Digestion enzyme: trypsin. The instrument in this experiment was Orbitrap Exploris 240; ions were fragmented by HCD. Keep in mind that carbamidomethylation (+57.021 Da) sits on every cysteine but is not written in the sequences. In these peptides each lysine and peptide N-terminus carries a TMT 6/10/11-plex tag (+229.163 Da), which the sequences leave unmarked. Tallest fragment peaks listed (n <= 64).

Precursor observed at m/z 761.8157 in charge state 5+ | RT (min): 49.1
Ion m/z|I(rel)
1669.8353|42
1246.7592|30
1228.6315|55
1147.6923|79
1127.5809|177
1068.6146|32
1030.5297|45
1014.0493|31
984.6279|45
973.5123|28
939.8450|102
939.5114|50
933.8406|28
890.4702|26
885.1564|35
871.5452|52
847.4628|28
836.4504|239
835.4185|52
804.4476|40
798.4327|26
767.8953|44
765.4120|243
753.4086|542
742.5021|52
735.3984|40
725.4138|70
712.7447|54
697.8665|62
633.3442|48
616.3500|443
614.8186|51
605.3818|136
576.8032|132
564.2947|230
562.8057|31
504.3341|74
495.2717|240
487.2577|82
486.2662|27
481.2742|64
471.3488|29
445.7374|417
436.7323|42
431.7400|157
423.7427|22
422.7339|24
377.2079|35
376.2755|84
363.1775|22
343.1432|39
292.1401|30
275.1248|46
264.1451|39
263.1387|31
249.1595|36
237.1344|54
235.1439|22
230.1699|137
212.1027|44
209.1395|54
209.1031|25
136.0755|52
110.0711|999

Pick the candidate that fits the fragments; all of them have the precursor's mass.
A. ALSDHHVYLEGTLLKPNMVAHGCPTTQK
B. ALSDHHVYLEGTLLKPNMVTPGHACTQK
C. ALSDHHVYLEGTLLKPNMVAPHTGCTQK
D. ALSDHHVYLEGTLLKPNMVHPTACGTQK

B, namely ALSDHHVYLEGTLLKPNMVTPGHACTQK. Compare the matched b and y ions: 23 for A, 30 for B, 24 for C and 23 for D.

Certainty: 99%
Assigned peaks: 376.2755 y(1), 504.3341 y(2), 605.3818 y(3), 765.4120 y(4), 836.4504 y(5), 973.5123 y(6), 487.2577 y(6)++, 1030.5297 y(7), 1127.5809 y(8), 564.2947 y(8)++, 1228.6315 y(9), 614.8186 y(9)++, 1669.8353 y(13), 835.4185 y(13)++, 1014.0493 y(14)++, 804.4476 y(18)+++, 847.4628 y(19)+++, 885.1564 y(20)+++, 939.5114 y(21)+++, 616.3500 b(4), 753.4086 b(5), 377.2079 b(5)++, 890.4702 b(6), 445.7374 b(6)++, 495.2717 b(7)++, 576.8032 b(8)++, 633.3442 b(9)++, 697.8665 b(10)++, 1068.6146 b(15)++, 712.7447 b(15)+++, 735.3984 b(5)-H2O, 436.7323 b(6)-H2O++, 486.2662 b(7)-H2O++, 767.8953 b(12)-H2O++, 725.4138 a(5), 209.1031 int HA, 209.1395 int HV-CO, 212.1027 int PN, 235.1439 int VY-CO, 237.1344 int HV, 263.1387 int VY, 275.1248 int HH, 292.1401 int PGH, 343.1432 int PNM, 363.1775 int PGHA, 471.3488 int LK, 110.0711 H immonium, 136.0755 Y immonium, 230.1699 tag ion, 939.8450 y(21)+++ M+1